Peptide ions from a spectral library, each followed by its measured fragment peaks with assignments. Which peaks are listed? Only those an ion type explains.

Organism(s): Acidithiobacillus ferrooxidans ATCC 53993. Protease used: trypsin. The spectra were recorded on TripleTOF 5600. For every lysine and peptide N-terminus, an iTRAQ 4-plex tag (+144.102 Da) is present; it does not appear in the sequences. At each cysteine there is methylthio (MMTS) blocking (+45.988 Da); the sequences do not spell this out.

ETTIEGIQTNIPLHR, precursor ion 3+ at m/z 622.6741
110.073 | 3829 H immonium / 175.122 | 6861 y1 / 274.154 | 3729 b1 / 295.155 | 3160 y2-NH3 / 458.235 | 7573 b3-H2O / 476.249 | 5839 b3 / 522.318 | 10000 y4 / 571.311 | 3571 b4-H2O / 589.326 | 4422 b4 / 718.368 | 3887 b5
749.435 | 4805 y6 / 775.391 | 9629 b6 / 961.509 | 2406 y8-NH3
Assignment confidence: 99%

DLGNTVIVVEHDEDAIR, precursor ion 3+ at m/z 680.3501
110.074 | 5264 H immonium / 175.122 | 4492 y1 / 260.138 | 2487 b1 / 359.242 | 2913 y3 / 402.253 | 3650 a3 / 544.283 | 7656 b4 / 603.310 | 3750 y5 / 627.315 | 5581 b5-H2O / 645.329 | 10000 b5 / 648.341 | 2864 y11^2
718.350 | 3232 y6 / 744.403 | 7305 b6 / 855.394 | 4885 y7 / 857.477 | 3550 b7 / 984.443 | 2839 y8 / 1182.557 | 2947 y10
Assignment confidence: 99%

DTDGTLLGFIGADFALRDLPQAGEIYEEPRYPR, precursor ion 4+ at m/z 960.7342
260.141 | 3979 b1 / 272.172 | 3840 y2 / 361.189 | 2678 b2 / 435.230 | 3044 y3 / 476.210 | 8662 b3 / 533.235 | 7383 b4 / 606.282 | 4109 a5 / 616.264 | 10000 b5-H2O / 634.278 | 9062 b5 / 671.354 | 7158 y5-NH3
688.392 | 6841 y5 / 729.354 | 4753 b6-H2O / 747.361 | 8398 b6 / 800.414 | 3081 y6-NH3 / 860.453 | 4863 b7 / 917.473 | 5078 b8 / 929.443 | 2920 y7-NH3 / 1064.524 | 3357 b9 / 1109.529 | 4487 y8 / 1323.644 | 4219 y23-NH3^2
1391.651 | 3137 y11-NH3 / 1462.685 | 3264 y12-NH3 / 1687.790 | 2698 y14-NH3 / 1704.821 | 2942 y14 / 1817.898 | 4165 y15 / 2420.205 | 7051 y20 / 2663.269 | 3789 y23 / 2963.429 | 3477 y26-NH3
Assignment confidence: 99%

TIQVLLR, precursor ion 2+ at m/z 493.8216
175.121 | 4420 y1 / 246.158 | 4046 b1 / 271.179 | 3232 y2-NH3 / 288.207 | 915 y2 / 341.225 | 2755 b2-H2O / 359.240 | 1432 b2 / 384.267 | 1697 y3-NH3 / 401.279 | 1367 y3 / 459.305 | 1689 a3 / 487.294 | 6403 b3
500.354 | 1830 y4 / 586.365 | 5091 b4 / 611.377 | 1441 y5-NH3 / 628.416 | 5167 y5 / 699.460 | 1356 b5 / 741.489 | 7977 y6 / 986.646 | 10000 prec
Assignment confidence: 99%